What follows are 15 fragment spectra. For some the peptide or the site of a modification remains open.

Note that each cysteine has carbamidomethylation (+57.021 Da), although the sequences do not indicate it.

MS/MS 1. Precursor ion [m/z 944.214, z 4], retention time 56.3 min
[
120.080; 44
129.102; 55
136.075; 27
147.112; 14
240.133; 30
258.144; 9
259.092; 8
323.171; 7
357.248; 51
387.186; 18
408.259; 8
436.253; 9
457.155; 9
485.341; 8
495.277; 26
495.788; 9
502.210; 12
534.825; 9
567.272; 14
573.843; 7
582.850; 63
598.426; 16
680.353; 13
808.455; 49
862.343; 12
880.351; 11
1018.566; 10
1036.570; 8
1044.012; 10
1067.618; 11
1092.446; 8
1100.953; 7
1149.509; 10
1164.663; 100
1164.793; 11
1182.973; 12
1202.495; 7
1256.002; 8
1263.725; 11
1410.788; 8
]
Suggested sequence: EKEN(deam)GFSSPPQIKDEPEDDGYFVPPKEDIKPLK - 0.90
Modifications: deamidation on N4 | Monoisotopic mass: 3772.8360 Da | From protein: DNA topoisomerase 1 (TOP1, P11387) | Order not fixed by the main ion series: E1-K2, G5-S8, P9-V23, P24-D28, P31-L32
Annotated peaks:
[
120.080; 44 immonium F
129.102; 55 y1-H2O
136.075; 27 immonium Y
147.112; 14 y1
240.133; 30 b2-H2O
258.144; 9 b2
259.092; 8 ?
323.171; 7 PPQ internal
357.248; 51 y3
387.186; 18 b3
408.259; 8 ?
436.253; 9 PPQI internal
457.155; 9 PEDD internal
485.341; 8 y4
495.277; 26 ?
495.788; 9 ?
502.210; 12 b4
534.825; 9 ?
567.272; 14 PPKED internal
573.843; 7 y10-H2O++
582.850; 63 y10++
598.426; 16 y5
680.353; 13 ?
808.455; 49 ?
862.343; 12 b8-H2O
880.351; 11 b8
1018.566; 10 ?
1036.570; 8 ?
1044.012; 10 ?
1067.618; 11 ?
1092.446; 8 b20-NH3++
1100.953; 7 ?
1149.509; 10 ?
1164.663; 100 ?
1164.793; 11 ?
1182.973; 12 ?
1202.495; 7 ?
1256.002; 8 ?
1263.725; 11 ?
1410.788; 8 ?
]

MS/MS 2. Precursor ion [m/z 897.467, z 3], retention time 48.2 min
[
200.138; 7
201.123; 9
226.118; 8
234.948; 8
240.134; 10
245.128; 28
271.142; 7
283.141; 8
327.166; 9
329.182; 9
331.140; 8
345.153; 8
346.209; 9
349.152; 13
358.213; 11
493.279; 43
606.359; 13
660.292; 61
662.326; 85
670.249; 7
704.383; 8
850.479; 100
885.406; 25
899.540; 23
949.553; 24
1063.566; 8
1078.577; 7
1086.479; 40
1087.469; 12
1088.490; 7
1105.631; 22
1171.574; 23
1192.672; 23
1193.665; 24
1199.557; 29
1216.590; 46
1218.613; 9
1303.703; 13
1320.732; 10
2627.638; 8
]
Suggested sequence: SSDRVDGPASNLK(carb)QSGVVPFIFQAK - 0.99
Modifications: carbamylation on K13 | Monoisotopic mass: 2689.3824 Da | From protein: Collagen alpha-3(VI) chain (COL6A3, P12111) | Order not fixed by the main ion series: S1-D6, G7-A9, S10-N11, G16-V17, P19-F20, Q23-K25
Annotated peaks:
[
200.138; 7 y2-H2O
201.123; 9 y2-NH3
226.118; 8 GPA internal
234.948; 8 ?
240.134; 10 ?
245.128; 28 PF internal
271.142; 7 ?
283.141; 8 ?
327.166; 9 ?
329.182; 9 y3-NH3
331.140; 8 ?
345.153; 8 ?
346.209; 9 y3
349.152; 13 ?
358.213; 11 PFI internal
493.279; 43 y4
606.359; 13 y5
660.292; 61 b6
662.326; 85 ?
670.249; 7 ?
704.383; 8 ?
850.479; 100 y7
885.406; 25 b9
899.540; 23 ?
949.553; 24 y8
1063.566; 8 ?
1078.577; 7 ?
1086.479; 40 b11
1087.469; 12 ?
1088.490; 7 ?
1105.631; 22 y10
1171.574; 23 a12
1192.672; 23 y11
1193.665; 24 ?
1199.557; 29 b12
1216.590; 46 ?
1218.613; 9 ?
1303.703; 13 y12-NH3
1320.732; 10 y12
2627.638; 8 ?
]

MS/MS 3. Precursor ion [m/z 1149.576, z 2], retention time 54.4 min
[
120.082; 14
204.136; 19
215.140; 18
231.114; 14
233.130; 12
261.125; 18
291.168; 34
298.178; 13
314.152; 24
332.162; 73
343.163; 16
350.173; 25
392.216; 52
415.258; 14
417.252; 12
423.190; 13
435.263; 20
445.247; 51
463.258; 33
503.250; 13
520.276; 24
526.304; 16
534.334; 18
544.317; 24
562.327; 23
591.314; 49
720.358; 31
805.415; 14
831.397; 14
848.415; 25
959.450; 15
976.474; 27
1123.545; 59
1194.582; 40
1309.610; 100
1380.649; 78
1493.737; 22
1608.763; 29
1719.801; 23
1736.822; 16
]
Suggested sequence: FTTLVQDLAN(deam)AFQQEAQTSGK - 0.99
Modifications: deamidation on N10 | Monoisotopic mass: 2297.1176 Da | From protein: Chitotriosidase-1 (CHIT1, Q13231) | Order not fixed by the main ion series: F1-T3, G20-K21
Annotated peaks:
[
120.082; 14 immonium F
204.136; 19 y2
215.140; 18 TL internal
231.114; 14 b2-H2O
233.130; 12 ?
261.125; 18 ?
291.168; 34 y3
298.178; 13 ?
314.152; 24 ?
332.162; 73 b3-H2O
343.163; 16 VQD internal
350.173; 25 b3
392.216; 52 y4
415.258; 14 TTLV internal
417.252; 12 ?
423.190; 13 ?
435.263; 20 a4
445.247; 51 b4-H2O
463.258; 33 b4
503.250; 13 y5-NH3
520.276; 24 y5
526.304; 16 ?
534.334; 18 a5
544.317; 24 b5-H2O
562.327; 23 b5
591.314; 49 y6
720.358; 31 y7
805.415; 14 b7
831.397; 14 y8-NH3
848.415; 25 y8
959.450; 15 y9-NH3
976.474; 27 y9
1123.545; 59 y10
1194.582; 40 y11
1309.610; 100 y12
1380.649; 78 y13
1493.737; 22 y14
1608.763; 29 y15
1719.801; 23 y16-NH3
1736.822; 16 y16
]

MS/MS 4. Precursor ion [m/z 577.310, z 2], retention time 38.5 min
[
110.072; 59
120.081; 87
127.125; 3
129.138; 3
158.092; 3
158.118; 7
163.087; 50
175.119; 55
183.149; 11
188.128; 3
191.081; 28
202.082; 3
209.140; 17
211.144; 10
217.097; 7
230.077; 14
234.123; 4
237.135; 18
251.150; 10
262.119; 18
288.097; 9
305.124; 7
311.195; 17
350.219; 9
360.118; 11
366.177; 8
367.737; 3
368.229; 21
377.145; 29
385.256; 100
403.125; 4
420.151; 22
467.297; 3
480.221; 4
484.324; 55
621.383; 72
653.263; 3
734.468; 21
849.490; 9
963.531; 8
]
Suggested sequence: (carb)-FNDIHVPIR - 0.99
Modifications: carbamylation on the N-terminus | Monoisotopic mass: 1152.6040 Da | From protein: Sister chromatid cohesion protein PDS5 homolog B (PDS5B, Q9NTI5) | Order not fixed by the main ion series: P7-I8
Annotated peaks:
[
110.072; 59 immonium H
120.081; 87 immonium F
127.125; 3 ?
129.138; 3 ?
158.092; 3 y1-NH3
158.118; 7 ?
163.087; 50 a1
175.119; 55 y1
183.149; 11 PI-CO internal
188.128; 3 ?
191.081; 28 b1
202.082; 3 ND-CO internal
209.140; 17 HV-CO internal
211.144; 10 PI internal
217.097; 7 ?
230.077; 14 ND internal
234.123; 4 ?
237.135; 18 HV internal
251.150; 10 IH internal
262.119; 18 ?
288.097; 9 b2-NH3
305.124; 7 b2
311.195; 17 y5++
350.219; 9 IHV internal
360.118; 11 ?
366.177; 8 DIH internal
367.737; 3 y6++
368.229; 21 y3-NH3
377.145; 29 ?
385.256; 100 y3
403.125; 4 b3-NH3
420.151; 22 b3
467.297; 3 y4-NH3
480.221; 4 NDIH internal
484.324; 55 y4
621.383; 72 y5
653.263; 3 b5-NH3
734.468; 21 y6
849.490; 9 y7
963.531; 8 y8
]

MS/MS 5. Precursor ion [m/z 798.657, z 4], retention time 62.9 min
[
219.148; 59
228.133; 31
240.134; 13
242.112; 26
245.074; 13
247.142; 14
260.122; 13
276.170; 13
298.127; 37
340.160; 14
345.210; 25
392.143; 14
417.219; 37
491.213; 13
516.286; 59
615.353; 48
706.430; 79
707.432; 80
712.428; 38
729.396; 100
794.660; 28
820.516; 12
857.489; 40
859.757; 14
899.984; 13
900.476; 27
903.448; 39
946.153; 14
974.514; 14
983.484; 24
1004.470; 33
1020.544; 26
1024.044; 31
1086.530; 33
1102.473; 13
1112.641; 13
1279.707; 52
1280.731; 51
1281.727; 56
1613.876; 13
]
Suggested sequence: GAVEKGEELSCEERNLLSVAYKNVVGGQR - 0.90
Modifications: only the fixed ones | Monoisotopic mass: 3190.6041 Da | From protein: 14-3-3 protein sigma (SFN, P31947) | Order not fixed by the main ion series: G1-V3, E4-A20, G26-R29
Annotated peaks:
[
219.148; 59 ?
228.133; 31 b3
240.134; 13 ?
242.112; 26 ?
245.074; 13 ?
247.142; 14 ?
260.122; 13 ?
276.170; 13 ?
298.127; 37 ?
340.160; 14 ?
345.210; 25 ?
392.143; 14 ?
417.219; 37 y4
491.213; 13 ?
516.286; 59 y5
615.353; 48 y6
706.430; 79 ?
707.432; 80 ?
712.428; 38 ?
729.396; 100 y7
794.660; 28 ?
820.516; 12 ?
857.489; 40 y8
859.757; 14 b23+++
899.984; 13 ?
900.476; 27 ?
903.448; 39 ?
946.153; 14 ?
974.514; 14 ?
983.484; 24 ?
1004.470; 33 ?
1020.544; 26 y9
1024.044; 31 ?
1086.530; 33 b20++
1102.473; 13 ?
1112.641; 13 ?
1279.707; 52 ?
1280.731; 51 ?
1281.727; 56 ?
1613.876; 13 ?
]

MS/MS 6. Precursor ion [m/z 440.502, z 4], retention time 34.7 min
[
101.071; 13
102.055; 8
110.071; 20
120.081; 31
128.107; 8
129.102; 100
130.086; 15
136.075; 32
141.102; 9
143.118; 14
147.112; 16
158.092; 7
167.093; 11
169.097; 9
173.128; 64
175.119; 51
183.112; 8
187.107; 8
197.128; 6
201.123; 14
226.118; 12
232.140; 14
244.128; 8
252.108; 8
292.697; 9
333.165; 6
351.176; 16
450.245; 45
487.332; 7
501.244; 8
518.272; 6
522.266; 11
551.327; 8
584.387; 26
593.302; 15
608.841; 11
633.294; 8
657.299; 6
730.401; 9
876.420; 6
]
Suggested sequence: TVVN(deam)KDVFRDPALKR - 0.99
Modifications: deamidation on N4 | Monoisotopic mass: 1757.9788 Da | From protein: Large ribosomal subunit protein eL27 (RPL27, P61353) | Order not fixed by the main ion series: T1-V2, N4-K5, V7-D10, A12-K14
Annotated peaks:
[
101.071; 13 ?
102.055; 8 ?
110.071; 20 ?
120.081; 31 immonium F
128.107; 8 ?
129.102; 100 ?
130.086; 15 ?
136.075; 32 ?
141.102; 9 ?
143.118; 14 ?
147.112; 16 ?
158.092; 7 y1-NH3
167.093; 11 ?
169.097; 9 ?
173.128; 64 a2
175.119; 51 y1
183.112; 8 b2-H2O
187.107; 8 ?
197.128; 6 ?
201.123; 14 b2
226.118; 12 ?
232.140; 14 ?
244.128; 8 ?
252.108; 8 ?
292.697; 9 y5++
333.165; 6 ?
351.176; 16 ?
450.245; 45 ?
487.332; 7 y4
501.244; 8 ?
518.272; 6 DVFR internal
522.266; 11 ?
551.327; 8 y9++
584.387; 26 y5
593.302; 15 ?
608.841; 11 y10++
633.294; 8 ?
657.299; 6 ?
730.401; 9 y12++
876.420; 6 ?
]

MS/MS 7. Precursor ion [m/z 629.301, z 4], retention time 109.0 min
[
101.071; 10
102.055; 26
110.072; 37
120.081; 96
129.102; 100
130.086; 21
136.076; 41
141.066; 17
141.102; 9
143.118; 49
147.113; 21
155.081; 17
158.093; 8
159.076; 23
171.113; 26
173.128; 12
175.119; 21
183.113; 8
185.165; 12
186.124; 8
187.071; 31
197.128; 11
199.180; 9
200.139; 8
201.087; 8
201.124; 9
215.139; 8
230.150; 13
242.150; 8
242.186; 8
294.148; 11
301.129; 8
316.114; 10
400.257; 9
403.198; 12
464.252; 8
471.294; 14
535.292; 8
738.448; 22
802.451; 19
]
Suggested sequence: LGEEAFFYHSNCKEPGIAGLM(ox)K - 0.90
Modifications: oxidation on M21 | Monoisotopic mass: 2513.1719 Da | From protein: Thymocyte nuclear protein 1 (THYN1, Q9P016) | Order not fixed by the main ion series: L1-G2, E3-E14, P15-I17, G19-L20
Annotated peaks:
[
101.071; 10 ?
102.055; 26 immonium E
110.072; 37 immonium H
120.081; 96 immonium F
129.102; 100 y1-H2O
130.086; 21 y1-NH3
136.076; 41 immonium Y
141.066; 17 ?
141.102; 9 ?
143.118; 49 a2
147.113; 21 y1
155.081; 17 PG internal
158.093; 8 ?
159.076; 23 GE-CO internal
171.113; 26 b2
173.128; 12 ?
175.119; 21 ?
183.113; 8 ?
185.165; 12 ?
186.124; 8 ?
187.071; 31 GE internal
197.128; 11 ?
199.180; 9 ?
200.139; 8 ?
201.087; 8 EA internal
201.124; 9 ?
215.139; 8 ?
230.150; 13 y2-CH4SO
242.150; 8 GIA internal
242.186; 8 ?
294.148; 11 y2
301.129; 8 YH internal
316.114; 10 GEE internal
400.257; 9 y4-CH4SO
403.198; 12 ?
464.252; 8 y4
471.294; 14 y5-CH4SO
535.292; 8 y5
738.448; 22 y8-CH4SO
802.451; 19 y8
]

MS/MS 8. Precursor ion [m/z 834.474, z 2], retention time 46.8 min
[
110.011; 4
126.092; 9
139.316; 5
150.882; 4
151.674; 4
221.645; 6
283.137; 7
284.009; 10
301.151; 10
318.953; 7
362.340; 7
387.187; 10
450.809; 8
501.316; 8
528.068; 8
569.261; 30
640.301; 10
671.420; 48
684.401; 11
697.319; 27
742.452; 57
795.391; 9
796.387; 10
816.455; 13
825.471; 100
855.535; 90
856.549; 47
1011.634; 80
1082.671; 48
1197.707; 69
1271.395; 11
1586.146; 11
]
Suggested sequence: QATK(ac)DAGVIAGLNVLR - 0.75; (ac)-QATKDAGVIAGLNVLR - 0.25
The doubt is over which residue is modified.
Annotated peaks, assuming the first:
[
110.011; 4 ?
126.092; 9 immonium K(ac)-NH3
139.316; 5 ?
150.882; 4 ?
151.674; 4 ?
221.645; 6 ?
283.137; 7 b3-H2O
284.009; 10 ?
301.151; 10 b3
318.953; 7 ?
362.340; 7 ?
387.187; 10 TK(ac)D internal
450.809; 8 ?
501.316; 8 y4
528.068; 8 ?
569.261; 30 b5-NH3
640.301; 10 b6-NH3
671.420; 48 y6
684.401; 11 y13++
697.319; 27 b7-NH3
742.452; 57 y7
795.391; 9 b8-H2O
796.387; 10 b8-NH3
816.455; 13 ?
825.471; 100 p-H2O++
855.535; 90 y8
856.549; 47 ?
1011.634; 80 y10
1082.671; 48 y11
1197.707; 69 y12
1271.395; 11 ?
1586.146; 11 ?
]

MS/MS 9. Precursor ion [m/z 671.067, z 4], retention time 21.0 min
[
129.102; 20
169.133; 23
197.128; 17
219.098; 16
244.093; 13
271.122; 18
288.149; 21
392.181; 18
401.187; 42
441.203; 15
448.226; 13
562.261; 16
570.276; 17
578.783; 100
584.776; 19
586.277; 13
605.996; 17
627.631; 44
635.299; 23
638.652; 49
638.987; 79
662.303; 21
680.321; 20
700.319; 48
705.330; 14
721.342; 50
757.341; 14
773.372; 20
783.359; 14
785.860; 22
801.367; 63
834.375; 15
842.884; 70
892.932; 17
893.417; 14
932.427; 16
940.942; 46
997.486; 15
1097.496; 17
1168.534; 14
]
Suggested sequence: MRPNSNTPVNETATASDSKGTSNSSK - 0.90
Modifications: none | Monoisotopic mass: 2680.2358 Da | From protein: Zinc finger protein 609 (ZNF609, O15014) | Order not fixed by the main ion series: M1-R2, P3-S5, P8-V9, T12-A13, S16-D17, S18-K19, G20-K26
Annotated peaks:
[
129.102; 20 y1-H2O
169.133; 23 PV-CO internal
197.128; 17 PV internal
219.098; 16 ?
244.093; 13 NE internal
271.122; 18 b2-NH3
288.149; 21 b2
392.181; 18 b7-H2O++
401.187; 42 b7++
441.203; 15 b8-NH3++
448.226; 13 y9++
562.261; 16 y17+++
570.276; 17 ?
578.783; 100 ?
584.776; 19 y12++
586.277; 13 b5
605.996; 17 ?
627.631; 44 y19+++
635.299; 23 y13++
638.652; 49 ?
638.987; 79 ?
662.303; 21 ?
680.321; 20 y7
700.319; 48 b6
705.330; 14 ?
721.342; 50 y15++
757.341; 14 ?
773.372; 20 a7
783.359; 14 b7-H2O
785.860; 22 y16++
801.367; 63 b7
834.375; 15 y17-NH3++
842.884; 70 y17++
892.932; 17 ?
893.417; 14 ?
932.427; 16 y19-NH3++
940.942; 46 y19++
997.486; 15 b9
1097.496; 17 y11
1168.534; 14 y12
]

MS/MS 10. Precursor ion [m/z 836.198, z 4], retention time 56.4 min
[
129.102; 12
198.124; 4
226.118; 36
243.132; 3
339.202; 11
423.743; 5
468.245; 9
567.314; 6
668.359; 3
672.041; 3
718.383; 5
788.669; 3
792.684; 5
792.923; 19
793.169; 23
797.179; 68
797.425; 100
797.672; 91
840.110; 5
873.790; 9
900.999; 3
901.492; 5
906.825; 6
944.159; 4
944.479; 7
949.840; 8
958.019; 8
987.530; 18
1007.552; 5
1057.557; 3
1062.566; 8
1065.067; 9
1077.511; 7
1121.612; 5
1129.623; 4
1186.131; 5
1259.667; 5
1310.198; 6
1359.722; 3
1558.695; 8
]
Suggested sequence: GVPQIEVTFEIDVNGILRVTAEDKGTGNKNK - 0.90
Modifications: none | Monoisotopic mass: 3340.7627 Da | From protein: Endoplasmic reticulum chaperone BiP (HSPA5, P11021) | Order not fixed by the main ion series: G1-V2, P3-Q4, G15-D23, G25-K31
Annotated peaks:
[
129.102; 12 a2
198.124; 4 ?
226.118; 36 ?
243.132; 3 ?
339.202; 11 PQI internal
423.743; 5 y8++
468.245; 9 PQIE internal
567.314; 6 PQIEV internal
668.359; 3 PQIEVT internal
672.041; 3 y19+++
718.383; 5 y7
788.669; 3 ?
792.684; 5 ?
792.923; 19 ?
793.169; 23 ?
797.179; 68 y29++++
797.425; 100 y29++++ isotope
797.672; 91 y29++++ 2nd isotope
840.110; 5 y23+++
873.790; 9 y24+++
900.999; 3 y17++
901.492; 5 ?
906.825; 6 y25+++
944.159; 4 ?
944.479; 7 y9-NH3
949.840; 8 y26+++
958.019; 8 y18++
987.530; 18 y27+++
1007.552; 5 y19++
1057.557; 3 ?
1062.566; 8 y29+++
1065.067; 9 y20++
1077.511; 7 ?
1121.612; 5 y21++
1129.623; 4 ?
1186.131; 5 y22++
1259.667; 5 y23++
1310.198; 6 y24++
1359.722; 3 y25++
1558.695; 8 ?
]

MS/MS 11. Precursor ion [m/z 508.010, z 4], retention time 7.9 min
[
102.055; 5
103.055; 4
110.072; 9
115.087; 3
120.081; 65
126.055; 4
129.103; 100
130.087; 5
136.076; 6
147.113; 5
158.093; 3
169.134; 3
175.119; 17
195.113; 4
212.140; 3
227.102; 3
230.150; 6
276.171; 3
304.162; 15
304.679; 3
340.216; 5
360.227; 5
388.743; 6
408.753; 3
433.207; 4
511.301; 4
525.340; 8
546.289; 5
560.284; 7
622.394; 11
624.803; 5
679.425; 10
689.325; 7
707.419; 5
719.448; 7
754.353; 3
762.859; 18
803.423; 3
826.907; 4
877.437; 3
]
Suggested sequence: FKTKFEECRKEIEER - 0.99
Modifications: only the fixed ones | Monoisotopic mass: 2028.0099 Da | From protein: Ran-specific GTPase-activating protein (RANBP1, P43487) | Order not fixed by the main ion series: F1-K2, C8-R9, K10-E11
Annotated peaks:
[
102.055; 5 immonium E
103.055; 4 ?
110.072; 9 ?
115.087; 3 ?
120.081; 65 immonium F
126.055; 4 ?
129.103; 100 ?
130.087; 5 ?
136.076; 6 ?
147.113; 5 ?
158.093; 3 y1-NH3
169.134; 3 ?
175.119; 17 y1
195.113; 4 ?
212.140; 3 KT-H2O internal
227.102; 3 ?
230.150; 6 KT internal
276.171; 3 b2
304.162; 15 y2
304.679; 3 ?
340.216; 5 ?
360.227; 5 ?
388.743; 6 ?
408.753; 3 ?
433.207; 4 y3
511.301; 4 ?
525.340; 8 ?
546.289; 5 y4
560.284; 7 y8++
622.394; 11 ?
624.803; 5 y9++
679.425; 10 ?
689.325; 7 y10++
707.419; 5 ?
719.448; 7 ?
754.353; 3 y11-NH3++
762.859; 18 y11++
803.423; 3 y6
826.907; 4 y12++
877.437; 3 y13++
]

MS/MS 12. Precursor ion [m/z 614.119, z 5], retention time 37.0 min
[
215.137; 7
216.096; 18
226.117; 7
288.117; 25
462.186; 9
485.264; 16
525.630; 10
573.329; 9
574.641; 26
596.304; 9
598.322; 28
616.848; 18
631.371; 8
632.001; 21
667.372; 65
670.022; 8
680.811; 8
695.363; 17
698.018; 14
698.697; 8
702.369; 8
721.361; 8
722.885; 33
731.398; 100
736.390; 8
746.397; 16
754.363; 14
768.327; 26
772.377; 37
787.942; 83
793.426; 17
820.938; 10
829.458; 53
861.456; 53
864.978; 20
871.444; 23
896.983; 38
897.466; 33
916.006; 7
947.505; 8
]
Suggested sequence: SAELNKEVSTNTAM(ox)IQTSKTEITELRR - 0.90
Modifications: oxidation on M14 | Monoisotopic mass: 3065.5663 Da | From protein: Keratin, type I cytoskeletal 13 (KRT13, P13646) | Order not fixed by the main ion series: S1-E3, L4-E7, S9-T10, K19-R27
Annotated peaks:
[
215.137; 7 IT internal
216.096; 18 TN internal
226.117; 7 ?
288.117; 25 b3
462.186; 9 ?
485.264; 16 ?
525.630; 10 y13+++
573.329; 9 y9++
574.641; 26 y14+++
596.304; 9 ?
598.322; 28 y15+++
616.848; 18 y10++
631.371; 8 ?
632.001; 21 y16+++
667.372; 65 y11++
670.022; 8 y17+++
680.811; 8 ?
695.363; 17 ?
698.018; 14 ?
698.697; 8 ?
702.369; 8 ?
721.361; 8 ?
722.885; 33 y12-NH3++
731.398; 100 y12++
736.390; 8 ?
746.397; 16 ?
754.363; 14 b7-H2O
768.327; 26 ?
772.377; 37 b7
787.942; 83 y13++
793.426; 17 ?
820.938; 10 ?
829.458; 53 y14-CH4SO++
861.456; 53 y14++
864.978; 20 y15-CH4SO++
871.444; 23 b8
896.983; 38 y15++
897.466; 33 ?
916.006; 7 ?
947.505; 8 y16++
]

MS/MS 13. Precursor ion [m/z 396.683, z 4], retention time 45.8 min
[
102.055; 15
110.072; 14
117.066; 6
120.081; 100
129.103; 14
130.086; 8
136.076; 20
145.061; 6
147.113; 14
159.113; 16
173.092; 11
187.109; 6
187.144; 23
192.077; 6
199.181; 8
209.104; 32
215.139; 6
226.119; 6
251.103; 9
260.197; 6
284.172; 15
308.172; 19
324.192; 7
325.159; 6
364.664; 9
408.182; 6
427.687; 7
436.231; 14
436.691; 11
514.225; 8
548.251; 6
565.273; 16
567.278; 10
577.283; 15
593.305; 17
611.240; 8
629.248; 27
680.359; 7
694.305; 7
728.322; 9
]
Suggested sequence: AHVQEFGSVDDDHK - 0.99
Modifications: none | Monoisotopic mass: 1582.7012 Da | From protein: Kinesin light chain 4 (KLC4, Q9NSK0) | Order not fixed by the main ion series: A1-H2
Annotated peaks:
[
102.055; 15 immonium E
110.072; 14 immonium H
117.066; 6 GS-CO internal
120.081; 100 immonium F
129.103; 14 y1-H2O
130.086; 8 y1-NH3
136.076; 20 ?
145.061; 6 GS internal
147.113; 14 y1
159.113; 16 SV-CO internal
173.092; 11 ?
187.109; 6 SV internal
187.144; 23 ?
192.077; 6 ?
199.181; 8 ?
209.104; 32 b2
215.139; 6 ?
226.119; 6 ?
251.103; 9 ?
260.197; 6 ?
284.172; 15 y2
308.172; 19 b3
324.192; 7 ?
325.159; 6 ?
364.664; 9 y6++
408.182; 6 y7++
427.687; 7 y8-H2O++
436.231; 14 b4
436.691; 11 y8++
514.225; 8 y4
548.251; 6 b5-NH3
565.273; 16 b5
567.278; 10 ?
577.283; 15 ?
593.305; 17 ?
611.240; 8 y5-H2O
629.248; 27 y5
680.359; 7 ?
694.305; 7 ?
728.322; 9 y6
]

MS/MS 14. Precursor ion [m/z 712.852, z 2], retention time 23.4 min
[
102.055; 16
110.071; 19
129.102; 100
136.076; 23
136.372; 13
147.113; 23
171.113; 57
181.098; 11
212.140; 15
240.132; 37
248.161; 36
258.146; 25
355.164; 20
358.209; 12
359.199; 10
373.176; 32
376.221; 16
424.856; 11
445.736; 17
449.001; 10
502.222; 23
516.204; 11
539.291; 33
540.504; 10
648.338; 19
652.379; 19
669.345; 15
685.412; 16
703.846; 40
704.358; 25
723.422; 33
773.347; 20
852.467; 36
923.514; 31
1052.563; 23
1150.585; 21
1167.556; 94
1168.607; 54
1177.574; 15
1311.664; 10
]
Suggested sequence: (ac)-SKDEAEALYQTK - 0.99
Modifications: acetylation on the N-terminus | Monoisotopic mass: 1423.6831 Da | From protein: Keratin, type II cytoskeletal 1b (KRT77, Q7Z794) | Order not fixed by the main ion series: none
Annotated peaks:
[
102.055; 16 a1
110.071; 19 ?
129.102; 100 y1-H2O
136.076; 23 immonium Y
136.372; 13 ?
147.113; 23 y1
171.113; 57 ?
181.098; 11 ?
212.140; 15 ?
240.132; 37 b2-H2O
248.161; 36 y2
258.146; 25 b2
355.164; 20 b3-H2O
358.209; 12 y3-H2O
359.199; 10 y3-NH3
373.176; 32 b3
376.221; 16 y3
424.856; 11 ?
445.736; 17 ?
449.001; 10 ?
502.222; 23 b4
516.204; 11 ?
539.291; 33 y4
540.504; 10 ?
648.338; 19 y11++
652.379; 19 y5
669.345; 15 ?
685.412; 16 ?
703.846; 40 p-H2O++
704.358; 25 ?
723.422; 33 y6
773.347; 20 b7
852.467; 36 y7
923.514; 31 ?
1052.563; 23 ?
1150.585; 21 ?
1167.556; 94 y10
1168.607; 54 ?
1177.574; 15 ?
1311.664; 10 ?
]

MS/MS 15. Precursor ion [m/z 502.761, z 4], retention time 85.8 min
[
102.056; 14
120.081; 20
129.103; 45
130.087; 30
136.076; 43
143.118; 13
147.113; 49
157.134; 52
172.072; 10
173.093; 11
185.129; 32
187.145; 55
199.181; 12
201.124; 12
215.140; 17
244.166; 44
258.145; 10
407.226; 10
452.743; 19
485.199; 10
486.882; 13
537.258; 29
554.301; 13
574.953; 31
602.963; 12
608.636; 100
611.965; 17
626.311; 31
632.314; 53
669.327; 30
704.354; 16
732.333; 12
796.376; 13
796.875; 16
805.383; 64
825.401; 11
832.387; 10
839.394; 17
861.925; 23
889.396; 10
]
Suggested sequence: LATLSDQVNRRDFESEK - 0.90
Modifications: none | Monoisotopic mass: 2007.0021 Da | From protein: Unconventional myosin-XVIIIa (MYO18A, Q92614) | Order not fixed by the main ion series: S5-D6, Q7-E16
Annotated peaks:
[
102.056; 14 immonium E
120.081; 20 immonium F
129.103; 45 y1-H2O
130.087; 30 y1-NH3
136.076; 43 ?
143.118; 13 ?
147.113; 49 y1
157.134; 52 a2
172.072; 10 ?
173.093; 11 y3-H2O++
185.129; 32 b2
187.145; 55 TL-CO internal
199.181; 12 ?
201.124; 12 LS internal
215.140; 17 TL internal
244.166; 44 ?
258.145; 10 y2-H2O
407.226; 10 ?
452.743; 19 ?
485.199; 10 ?
486.882; 13 ?
537.258; 29 y13+++
554.301; 13 ?
574.953; 31 y14+++
602.963; 12 ?
608.636; 100 y15+++
611.965; 17 ?
626.311; 31 ?
632.314; 53 y16+++
669.327; 30 ?
704.354; 16 y11++
732.333; 12 ?
796.376; 13 y13-H2O++
796.875; 16 y13-NH3++
805.383; 64 y13++
825.401; 11 ?
832.387; 10 ?
839.394; 17 ?
861.925; 23 y14++
889.396; 10 ?
]

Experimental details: Sample source (organism): Homo sapiens. Enzyme used for proteolysis: trypsin. MS2 fragmentation method: HCD.